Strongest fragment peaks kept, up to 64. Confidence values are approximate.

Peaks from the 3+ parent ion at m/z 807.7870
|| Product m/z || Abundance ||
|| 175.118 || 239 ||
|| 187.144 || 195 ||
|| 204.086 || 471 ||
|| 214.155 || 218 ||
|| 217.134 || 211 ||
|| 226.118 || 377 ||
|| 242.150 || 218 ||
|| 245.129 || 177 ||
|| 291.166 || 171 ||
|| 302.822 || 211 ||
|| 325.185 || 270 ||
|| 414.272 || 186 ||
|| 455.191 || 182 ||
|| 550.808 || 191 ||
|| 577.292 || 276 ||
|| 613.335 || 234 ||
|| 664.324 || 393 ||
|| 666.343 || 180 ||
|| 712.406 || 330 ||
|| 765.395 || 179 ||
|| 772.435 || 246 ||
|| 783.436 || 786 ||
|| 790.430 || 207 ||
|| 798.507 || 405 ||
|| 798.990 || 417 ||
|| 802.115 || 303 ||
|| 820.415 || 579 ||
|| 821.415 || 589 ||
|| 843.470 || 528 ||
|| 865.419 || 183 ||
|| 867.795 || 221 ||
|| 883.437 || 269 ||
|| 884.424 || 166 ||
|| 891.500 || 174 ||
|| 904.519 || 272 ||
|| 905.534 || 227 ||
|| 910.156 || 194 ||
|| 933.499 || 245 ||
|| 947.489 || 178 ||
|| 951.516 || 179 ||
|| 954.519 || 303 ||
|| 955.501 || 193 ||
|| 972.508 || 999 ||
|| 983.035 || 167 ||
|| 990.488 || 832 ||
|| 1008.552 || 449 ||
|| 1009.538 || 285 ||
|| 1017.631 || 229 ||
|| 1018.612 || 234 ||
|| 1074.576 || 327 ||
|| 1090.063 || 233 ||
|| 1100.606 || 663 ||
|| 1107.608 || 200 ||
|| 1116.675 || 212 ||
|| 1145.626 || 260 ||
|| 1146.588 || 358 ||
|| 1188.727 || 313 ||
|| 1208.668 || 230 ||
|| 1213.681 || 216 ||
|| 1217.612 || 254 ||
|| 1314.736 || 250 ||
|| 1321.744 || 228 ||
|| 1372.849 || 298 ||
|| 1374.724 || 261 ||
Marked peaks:
y1 +R: 175.118
y6: 772.435
y7 +A: 843.470
y8 +E: 972.508
y9 +K: 1100.606
y9++: 550.808
y10 +L: 1213.681
y11 +T: 1314.736
b5: 613.335
b6 +V: 712.406
b7 +A: 783.436
b9 +PA: 951.516
b10 +G: 1008.552
b11 +V: 1107.608
b12 +T: 1208.668
b13 +L: 1321.744
y8-H2O: 954.519
y8-NH3: 955.501
b9-H2O: 933.499
p-NH3+++: 802.115
int. PAG: 226.118
int. PAGV: 325.185
Rank 1: REDLVVAPAGVTLKEANEILQR
Chance of being right: 99%
Could also be: none close
Mods: none; Formula: C105H181N31O34; Monoisotopic mass: 2420.3387 Da; Matched intensity: 40%; Bond coverage: 12 of 21; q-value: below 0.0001; Protein match: Inosine-5'-monophosphate dehydrogenase 2 (Impdh2, P24547); Protein positions: 182-203

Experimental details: Sample species: Mus musculus. Protease for the digest: trypsin. Instrument: Q Exactive HF-X (fragmentation by HCD).